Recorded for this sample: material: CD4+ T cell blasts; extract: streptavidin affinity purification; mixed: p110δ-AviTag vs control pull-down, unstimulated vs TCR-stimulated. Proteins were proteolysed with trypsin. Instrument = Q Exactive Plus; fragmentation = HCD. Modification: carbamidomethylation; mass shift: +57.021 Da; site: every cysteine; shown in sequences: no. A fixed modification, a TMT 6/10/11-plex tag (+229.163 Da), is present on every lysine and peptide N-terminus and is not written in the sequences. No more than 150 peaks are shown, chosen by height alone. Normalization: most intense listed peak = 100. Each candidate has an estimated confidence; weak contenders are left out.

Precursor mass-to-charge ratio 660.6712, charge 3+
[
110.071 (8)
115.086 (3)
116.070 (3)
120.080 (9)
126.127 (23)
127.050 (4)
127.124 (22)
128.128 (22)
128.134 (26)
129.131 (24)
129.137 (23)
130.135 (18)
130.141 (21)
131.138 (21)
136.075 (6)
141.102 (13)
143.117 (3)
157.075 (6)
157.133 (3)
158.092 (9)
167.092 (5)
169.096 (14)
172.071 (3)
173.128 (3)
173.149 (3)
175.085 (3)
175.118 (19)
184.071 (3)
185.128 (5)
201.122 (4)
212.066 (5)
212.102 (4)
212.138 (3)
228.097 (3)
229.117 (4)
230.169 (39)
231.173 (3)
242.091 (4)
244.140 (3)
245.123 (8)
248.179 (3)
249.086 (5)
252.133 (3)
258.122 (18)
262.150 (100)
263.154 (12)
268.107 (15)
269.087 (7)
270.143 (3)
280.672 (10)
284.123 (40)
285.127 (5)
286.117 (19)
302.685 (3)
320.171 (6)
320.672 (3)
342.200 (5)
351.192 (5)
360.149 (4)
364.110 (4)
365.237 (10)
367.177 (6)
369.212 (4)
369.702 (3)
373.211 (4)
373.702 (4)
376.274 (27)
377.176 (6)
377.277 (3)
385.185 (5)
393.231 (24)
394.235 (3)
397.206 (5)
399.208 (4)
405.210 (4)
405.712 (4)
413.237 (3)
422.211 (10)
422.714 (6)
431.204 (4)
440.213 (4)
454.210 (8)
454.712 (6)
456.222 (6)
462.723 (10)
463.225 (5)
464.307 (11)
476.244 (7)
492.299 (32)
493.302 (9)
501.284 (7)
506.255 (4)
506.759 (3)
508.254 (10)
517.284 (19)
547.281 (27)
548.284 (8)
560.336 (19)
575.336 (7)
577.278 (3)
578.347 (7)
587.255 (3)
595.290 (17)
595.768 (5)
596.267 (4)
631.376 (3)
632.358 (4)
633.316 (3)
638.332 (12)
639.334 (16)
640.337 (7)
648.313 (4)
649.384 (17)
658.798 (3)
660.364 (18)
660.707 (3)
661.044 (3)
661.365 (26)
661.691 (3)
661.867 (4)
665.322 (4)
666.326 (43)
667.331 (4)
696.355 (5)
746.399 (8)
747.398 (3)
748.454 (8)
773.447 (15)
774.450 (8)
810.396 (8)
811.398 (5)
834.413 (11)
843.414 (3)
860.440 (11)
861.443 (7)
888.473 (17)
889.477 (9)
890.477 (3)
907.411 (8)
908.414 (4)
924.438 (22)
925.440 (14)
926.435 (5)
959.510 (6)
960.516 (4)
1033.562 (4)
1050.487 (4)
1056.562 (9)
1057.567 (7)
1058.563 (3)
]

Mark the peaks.
175.118 is y1, 262.150 is y2, 377.176 is y3, 476.244 is y4, 547.281 is y5, 773.447 is y7, 888.473 is y8, 959.510 is y9, 1056.562 is y10, 393.231 is b1, 492.299 is b2, 639.334 is b3, 696.355 is b4, 810.396 is b5, 924.438 is b6, 158.092 is y1-17, 244.140 is y2-18, 245.123 is y2-17, 360.149 is y3-17, 575.336 is b3-64, 632.358 is b4-64, 746.399 is b5-64, 860.440 is b6-64, 907.411 is b6-17, 365.237 is a1, 464.307 is a2, 284.123 is internal PAD, 342.200 is internal DLL, 397.206 is internal PADL, 413.237 is internal ADLL, 136.075 is imm Y, 230.169 is cleaved tag, 126.127 is reporter ion, 127.124 is reporter ion, 128.128 is reporter ion, 128.134 is reporter ion, 129.131 is reporter ion, 129.137 is reporter ion, 130.135 is reporter ion, 130.141 is reporter ion, 131.138 is reporter ion, 231.173 is cleaved tag isotope, 263.154 is y2 isotope, 285.127 is internal PAD isotope, 394.235 is b1 isotope, 493.302 is b2 isotope, 548.284 is y5 isotope, 640.337 is b3 isotope, 747.398 is b5-64 isotope, 774.450 is y7 isotope, 811.398 is b5 isotope, 861.443 is b6-64 isotope, 889.477 is y8 isotope, 890.477 is y8 2nd isotope, 908.414 is b6-17 isotope, 925.440 is b6 isotope, 960.516 is y9 isotope, 1057.567 is y10 isotope, 1058.563 is y10 2nd isotope

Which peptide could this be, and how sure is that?
YVM[Oxidation]GNNPADLLAVDSR
Match confidence: firm

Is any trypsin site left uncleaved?
Missed sites: 0.